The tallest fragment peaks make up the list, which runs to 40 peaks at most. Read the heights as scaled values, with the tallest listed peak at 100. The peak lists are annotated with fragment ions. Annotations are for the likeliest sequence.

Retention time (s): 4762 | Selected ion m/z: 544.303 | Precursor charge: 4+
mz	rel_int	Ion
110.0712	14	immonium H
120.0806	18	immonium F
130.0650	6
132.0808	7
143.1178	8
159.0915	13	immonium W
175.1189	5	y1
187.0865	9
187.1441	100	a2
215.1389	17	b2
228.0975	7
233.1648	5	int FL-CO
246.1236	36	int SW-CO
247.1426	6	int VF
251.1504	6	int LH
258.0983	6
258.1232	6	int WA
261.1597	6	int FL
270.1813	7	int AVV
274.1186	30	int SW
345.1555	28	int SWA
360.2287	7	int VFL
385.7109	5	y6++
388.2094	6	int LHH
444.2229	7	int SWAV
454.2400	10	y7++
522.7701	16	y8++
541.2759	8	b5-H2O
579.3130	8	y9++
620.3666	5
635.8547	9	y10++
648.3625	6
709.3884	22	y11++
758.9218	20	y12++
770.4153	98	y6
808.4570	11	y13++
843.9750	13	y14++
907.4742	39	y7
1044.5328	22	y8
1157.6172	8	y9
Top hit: TLSWAVVFLLHHPEIQQR (0.99)
Chemical formula: C102H156N28O25
Explained intensity: 92%
Bond coverage: 11 of 17
Species: Homo sapiens
Observed mass: 2173.183 Da

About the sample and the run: Species sampled: Homo sapiens. The sample: clinical group: histologically normal; time: adult; material: adrenal gland; extract: SDS-PAGE gel protein fractionation; method: gel fractionation, LTQ Orbitrap Elite; fraction: 14. MS/MS fragmentation: HCD.